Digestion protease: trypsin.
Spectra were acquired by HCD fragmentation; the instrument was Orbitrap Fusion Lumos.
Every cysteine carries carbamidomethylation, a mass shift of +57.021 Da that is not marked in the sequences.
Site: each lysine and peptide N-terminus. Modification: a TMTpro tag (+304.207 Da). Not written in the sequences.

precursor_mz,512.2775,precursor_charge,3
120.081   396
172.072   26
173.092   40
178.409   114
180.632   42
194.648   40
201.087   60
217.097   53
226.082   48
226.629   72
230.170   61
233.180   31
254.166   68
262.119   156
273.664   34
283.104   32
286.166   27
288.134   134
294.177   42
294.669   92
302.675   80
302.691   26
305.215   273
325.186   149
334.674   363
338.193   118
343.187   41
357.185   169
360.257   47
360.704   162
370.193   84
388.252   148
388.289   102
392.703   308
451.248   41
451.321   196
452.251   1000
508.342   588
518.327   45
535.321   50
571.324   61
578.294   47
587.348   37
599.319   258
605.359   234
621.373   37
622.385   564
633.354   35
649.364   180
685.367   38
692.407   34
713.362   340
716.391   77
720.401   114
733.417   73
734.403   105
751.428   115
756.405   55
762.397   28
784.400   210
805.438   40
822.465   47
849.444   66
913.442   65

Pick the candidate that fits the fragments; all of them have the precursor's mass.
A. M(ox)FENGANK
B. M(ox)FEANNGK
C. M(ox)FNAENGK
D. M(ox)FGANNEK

C.

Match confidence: confident
Fragment assignments: y1 451.321; y2 508.342; y3 622.385; y4 751.428; y5 822.465; b1 452.251; b2 599.319; b3 713.362; b4 784.400; b5 913.442; y3-NH3 605.359; y4-H2O 733.417; y4-NH3 734.403; y5-NH3 805.438; b2-CH4SO 535.321; b3-CH4SO 649.364; b4-CH4SO 720.401; b5-CH4SO 849.444; a2 571.324; a3 685.367; a4 756.405; NG internal 172.072; AE-CO internal 173.092; AE internal 201.087; FN internal 262.119; imm. F 120.081; cleaved tag 305.215